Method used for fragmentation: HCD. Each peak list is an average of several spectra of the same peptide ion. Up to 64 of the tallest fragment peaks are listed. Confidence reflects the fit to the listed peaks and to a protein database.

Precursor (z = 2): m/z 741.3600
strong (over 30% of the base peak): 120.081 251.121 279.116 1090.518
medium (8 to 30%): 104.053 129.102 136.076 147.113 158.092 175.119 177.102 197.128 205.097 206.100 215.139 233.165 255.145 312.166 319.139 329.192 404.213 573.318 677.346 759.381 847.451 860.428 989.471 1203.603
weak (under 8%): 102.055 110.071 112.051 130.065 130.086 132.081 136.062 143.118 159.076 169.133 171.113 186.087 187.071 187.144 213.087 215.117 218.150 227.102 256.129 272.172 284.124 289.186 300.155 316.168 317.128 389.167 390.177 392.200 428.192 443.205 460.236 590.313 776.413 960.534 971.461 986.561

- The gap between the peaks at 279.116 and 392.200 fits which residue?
  Between the peaks lies a gap of 113.084, matching leucine or isoleucine (L/I), for which the residue mass is 113.084.

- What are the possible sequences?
  MFITETGELMGPR
Certainty: 99%

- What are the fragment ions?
  102.06 imm. E
104.05 imm. M
120.08 imm. F
158.09 y1-NH3
159.08 internal TG
175.12 y1
187.07 internal GE
187.14 internal IT-CO
197.13 internal IT-H2O
215.14 internal IT
251.12 a2
255.15 y2-NH3
272.17 y2
279.12 b2
300.16 internal GEL
312.17 y3-NH3
329.19 y3
389.17 internal TETG
392.20 b3
443.21 y4-NH3
460.24 y4
573.32 y5
759.38 y7
860.43 y8
971.46 y9-H2O
989.47 y9
1090.52 y10
1203.60 y11

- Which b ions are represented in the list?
  b2 and b3.

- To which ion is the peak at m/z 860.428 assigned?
  The peak at m/z 860.428 is assigned to y8, which represents the last 8 residues (TGELMGPR), charge 1+.

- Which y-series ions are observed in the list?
  y1, y2, y3, y4, y5, y7, y8, y9, y10 and y11.